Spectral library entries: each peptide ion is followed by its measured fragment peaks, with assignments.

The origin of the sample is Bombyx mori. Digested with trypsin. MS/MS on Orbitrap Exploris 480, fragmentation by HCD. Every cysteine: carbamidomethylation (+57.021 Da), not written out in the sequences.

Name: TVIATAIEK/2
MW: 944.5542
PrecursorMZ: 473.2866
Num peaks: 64
101.071 19
102.055 32 immonium E
110.071 10
112.076 7
120.081 14
128.107 7
129.102 30 y1-H2O
130.050 14
130.086 48 y1-NH3
131.118 21
133.043 6
136.076 32
147.113 24 y1
157.097 15
157.133 9
159.077 8
173.129 100 a2
175.106 18
175.120 24
185.092 10
185.128 6
186.124 6
190.065 9
192.102 6
199.072 6
201.033 11
201.124 29 b2
203.103 17
215.139 6
218.060 38
226.119 16
241.082 12
258.145 6 y2-H2O
274.123 6
276.156 8 y2
286.178 9 int. IAT
288.203 11
300.156 11
339.203 7
345.225 6
347.229 14
357.211 10 int. IATA
375.235 8
389.239 7 y3
416.262 18
428.292 7
443.256 6
446.299 11
486.256 6
529.347 19
545.342 30
559.383 9
561.326 11 y5
586.405 20
596.278 6
630.395 61
632.362 19 y6
674.384 48
687.452 23
729.463 43
745.447 66 y7
816.506 8
834.415 28
846.496 8
Confidence: high, 99%

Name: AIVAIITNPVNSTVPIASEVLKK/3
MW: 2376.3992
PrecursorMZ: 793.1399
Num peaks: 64
169.134 8 int. PV-CO
171.113 7 int. VA
175.119 6
183.150 8 int. PI-CO
185.129 46 b2
185.162 7
197.128 7 int. PV
199.181 5 int. II-CO
211.144 5 int. PI
212.103 31 int. NP
213.160 9
216.098 6 int. TN
227.175 4 int. II
239.175 7
242.150 3
275.208 4 y2
284.197 51 b3
298.215 4 int. AII
311.172 16 int. NPV
312.196 4
325.188 25
327.241 5 a4
329.183 3 int. ITN
355.235 47 b4
383.218 4
388.292 4 y3
398.195 5
424.252 5
431.743 20
468.319 17 b5
481.238 5
492.810 7 y9(2+)
498.254 3 int. PIASE
511.269 5
534.220 8
537.343 5
580.311 8
581.410 4 b6
597.327 8 int. PIASEV
598.322 6 int. PVNSTV
668.379 6
686.875 3
688.370 4
703.441 5 y6
710.414 5
723.424 5
765.429 17
774.475 9 y7
791.467 16 y15(2+)
838.507 4
845.469 4
848.489 5 y16(2+)
862.480 100
899.017 4 y17(2+)
955.552 6 y18(2+)
975.566 8
984.611 70 y9
1083.680 11 y10
1089.604 6
1184.732 9 y11
1186.662 35
1271.762 11 y12
1385.803 20 y13
1581.925 15 y15
Confidence: high, 99%

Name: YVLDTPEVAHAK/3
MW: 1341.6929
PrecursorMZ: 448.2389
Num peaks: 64
143.118 11
144.065 7
147.113 38 y1
157.097 7
157.134 22
159.113 8
163.050 42
171.113 8
175.119 30
176.020 16
185.092 7
185.165 21
189.087 8
191.045 93
201.124 12 y2-NH3
208.072 26
208.108 8
209.105 12
213.160 8
217.081 7
218.150 10 y2
227.102 8
229.119 31
233.164 10
235.144 67 a2
246.942 8
259.139 8
260.196 8
263.139 16 b2
267.915 8
271.107 7
276.167 10
294.182 7
305.706 9
320.088 22
330.170 9
337.115 18
347.204 92
355.210 16 y3
362.027 9
376.209 28 y7(2+)
387.168 10
405.175 11
426.246 17 y4
427.239 7
433.172 17
446.273 100
496.276 7
520.253 6
525.316 18 y5
559.358 30
561.283 7
562.277 10
582.305 9
605.315 6
654.359 14 y6
670.391 18
676.304 9
688.400 58
732.382 15
751.409 37 y7
767.427 7
823.375 16
967.488 9 y9
Confidence: high, 99%

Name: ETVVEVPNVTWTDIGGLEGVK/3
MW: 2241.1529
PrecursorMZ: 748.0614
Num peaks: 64
159.092 100 immonium W
171.114 8 int. IG
175.120 23
185.056 8
185.092 9
199.109 10
199.145 8 int. VV
201.124 22 int. TV
207.112 10
212.103 48 int. PN
213.087 24 b2-H2O
215.141 9
227.104 15
228.135 8 int. IGG
229.118 22 int. VE
230.078 34
231.101 13 b2
242.077 12
260.142 10 int. TW-CO
272.175 8
288.136 12 int. TW
294.146 11
303.204 19 y3
311.172 29 int. VPN
312.154 31 b3-H2O
322.188 15
328.188 15 int. VVE
330.166 16 b3
359.205 36
383.230 12
393.141 9
394.210 14
411.224 23 b4-H2O
429.238 12 b4
432.246 14 y4
451.236 10
490.233 9
532.312 11
539.282 8
540.268 28 b5-H2O
558.277 20 b5
584.774 28
602.354 13 y6
639.339 15 b6-H2O
647.355 30
657.352 18 b6
658.342 8
659.374 57 y7
718.389 16
772.458 32 y8
794.422 8
810.346 13
814.382 8
831.477 14
868.445 9 b8
887.482 32 y9
894.439 8
948.491 8 y18-NH3(2+)
988.533 53 y10
1071.493 13
1168.547 24
1174.606 34 y11
1275.666 21 y12
1276.651 12
Confidence: high, 99%